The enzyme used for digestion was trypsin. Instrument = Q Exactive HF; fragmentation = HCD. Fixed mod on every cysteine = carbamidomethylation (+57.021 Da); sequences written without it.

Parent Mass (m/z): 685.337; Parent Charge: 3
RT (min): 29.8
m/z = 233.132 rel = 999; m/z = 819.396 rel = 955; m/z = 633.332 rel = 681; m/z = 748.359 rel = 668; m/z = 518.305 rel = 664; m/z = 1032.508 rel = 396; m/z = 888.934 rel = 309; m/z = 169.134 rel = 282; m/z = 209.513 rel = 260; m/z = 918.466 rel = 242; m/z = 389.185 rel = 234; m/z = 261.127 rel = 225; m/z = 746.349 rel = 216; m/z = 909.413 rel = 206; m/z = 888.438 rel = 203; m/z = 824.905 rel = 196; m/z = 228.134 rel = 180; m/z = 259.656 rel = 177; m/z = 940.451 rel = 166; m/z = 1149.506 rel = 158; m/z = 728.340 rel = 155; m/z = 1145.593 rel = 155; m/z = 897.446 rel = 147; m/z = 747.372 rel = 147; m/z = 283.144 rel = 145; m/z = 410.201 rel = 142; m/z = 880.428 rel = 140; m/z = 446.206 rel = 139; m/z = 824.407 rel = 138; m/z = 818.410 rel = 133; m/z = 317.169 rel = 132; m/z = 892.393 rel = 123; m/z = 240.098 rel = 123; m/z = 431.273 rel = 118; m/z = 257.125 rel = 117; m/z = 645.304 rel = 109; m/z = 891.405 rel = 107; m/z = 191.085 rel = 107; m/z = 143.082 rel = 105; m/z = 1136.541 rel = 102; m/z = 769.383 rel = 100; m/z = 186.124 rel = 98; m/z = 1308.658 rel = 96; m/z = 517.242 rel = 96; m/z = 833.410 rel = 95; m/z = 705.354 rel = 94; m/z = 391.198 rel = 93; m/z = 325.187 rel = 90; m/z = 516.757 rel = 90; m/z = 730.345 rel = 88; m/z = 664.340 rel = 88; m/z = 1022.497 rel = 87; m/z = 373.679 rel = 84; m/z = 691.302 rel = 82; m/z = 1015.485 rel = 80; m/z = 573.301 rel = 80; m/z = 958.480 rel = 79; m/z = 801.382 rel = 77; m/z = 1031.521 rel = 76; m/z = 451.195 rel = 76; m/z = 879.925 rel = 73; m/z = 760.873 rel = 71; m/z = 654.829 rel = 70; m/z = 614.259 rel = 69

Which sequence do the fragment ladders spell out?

The precursor ion (m/z 685.337, charge 3+) has a neutral mass of 2052.989 Da.

The y series is read from the C-terminus and starts from water plus a proton (19.018):
y(n) 431.273: +412.255 = residues left unassigned
y(n) 518.305: +87.032 = S
y(n) 633.332: +115.027 = possibly D
y(n) 748.359: +115.027 = D
y(n) 819.396: +71.037 = A
y(n) 918.466: +99.070 = V
y(n) 1032.508: +114.042 = N
y(n) 1145.593: +113.085 = L/I
y(n) 1308.658: +163.065 = Y
From the last y ion to the whole peptide (MH+): 745.34 = residues left unassigned

b series (read from the N-terminus; start 1.007, a proton):
b2 261.127: +260.120 = maybe L/I + M(+15.99), or P + Y; order not shown
b3 389.185: +128.058 = Q
b4 517.242: +128.057 = Q
b5 645.304: +128.062 = Q
b6 746.349: +101.045 = T
b7 909.413: +163.064 = Y
b8 1022.497: +113.084 = L/I
b9 1136.541: +114.044 = N

Putting the steps together: (260.120 Da)QQQTYLNVAD(115.027 Da)S(412.255 Da). This is not a full sequence. L is written for L/I.

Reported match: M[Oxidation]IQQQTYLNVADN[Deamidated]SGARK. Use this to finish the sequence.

260.120: M[Oxidation]I, 260.119 by calculation
115.027: N[Deamidated], 115.027 by calculation
412.255: GARK, 412.255 by calculation
The whole peptide comes to 2052.990 Da, against 2052.989 measured.

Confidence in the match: 99%
Fragment ions: [(431.27, "y4"), (518.31, "y5"), (259.66, "y5²⁺"), (633.33, "y6"), (317.17, "y6²⁺"), (748.36, "y7"), (819.40, "y8"), (410.20, "y8²⁺"), (918.47, "y9"), (1032.51, "y10"), (516.76, "y10²⁺"), (1145.59, "y11"), (573.30, "y11²⁺"), (1308.66, "y12"), (654.83, "y12²⁺"), (705.35, "y13²⁺"), (769.38, "y14²⁺"), (833.41, "y15²⁺"), (897.45, "y16²⁺"), (261.13, "b2"), (389.19, "b3"), (517.24, "b4"), (645.30, "b5"), (746.35, "b6"), (909.41, "b7"), (1022.50, "b8"), (1136.54, "b9"), (730.35, "y7-H2O"), (801.38, "y8-H2O"), (1015.49, "y10-NH3"), (760.87, "y14-NH3²⁺"), (824.41, "y15-H2O²⁺"), (824.91, "y15-NH3²⁺"), (888.44, "y16-H2O²⁺"), (888.93, "y16-NH3²⁺"), (325.19, "b3-CH4SO"), (728.34, "b6-H2O"), (891.41, "b7-H2O"), (892.39, "b7-NH3"), (233.13, "a2"), (228.13, "int. LN"), (257.13, "int. QQ"), (391.20, "int. YLN")]